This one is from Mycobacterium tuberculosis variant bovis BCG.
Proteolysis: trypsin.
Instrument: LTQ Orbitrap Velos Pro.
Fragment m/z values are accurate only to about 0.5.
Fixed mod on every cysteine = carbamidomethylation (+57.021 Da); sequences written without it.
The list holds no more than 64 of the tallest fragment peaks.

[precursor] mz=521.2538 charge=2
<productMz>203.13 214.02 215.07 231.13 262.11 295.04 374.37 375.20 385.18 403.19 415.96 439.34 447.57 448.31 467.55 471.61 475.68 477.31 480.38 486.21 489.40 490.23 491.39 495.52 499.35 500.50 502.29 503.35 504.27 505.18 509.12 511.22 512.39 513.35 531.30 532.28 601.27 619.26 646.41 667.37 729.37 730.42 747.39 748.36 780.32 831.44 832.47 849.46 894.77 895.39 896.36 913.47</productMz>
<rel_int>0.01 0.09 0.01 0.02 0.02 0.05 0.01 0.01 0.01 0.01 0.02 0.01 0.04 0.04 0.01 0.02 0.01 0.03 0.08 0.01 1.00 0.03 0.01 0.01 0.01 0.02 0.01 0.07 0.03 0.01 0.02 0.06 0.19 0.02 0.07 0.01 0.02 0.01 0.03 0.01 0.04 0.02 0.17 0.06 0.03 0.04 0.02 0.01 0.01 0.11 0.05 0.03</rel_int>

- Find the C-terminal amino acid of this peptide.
  Lysine, i.e. K.

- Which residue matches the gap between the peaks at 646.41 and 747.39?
  With a residue mass of 101.05, threonine (T) matches the gap of 100.98.

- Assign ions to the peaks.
  y4 = 531.30 | y5 = 646.41 | y6 = 747.39 | b2 = 295.04 | b4 = 511.22 | b6 = 780.32 | b7 = 895.39 | y6-H2O = 729.37 | precursor-H2O++ = 512.39 | y4 iso1 = 532.28 | y6 iso1 = 748.36 | b7 iso1 = 896.36

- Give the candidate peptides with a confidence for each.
  FM(ox)TDRLDK
Chance of being right: 0.99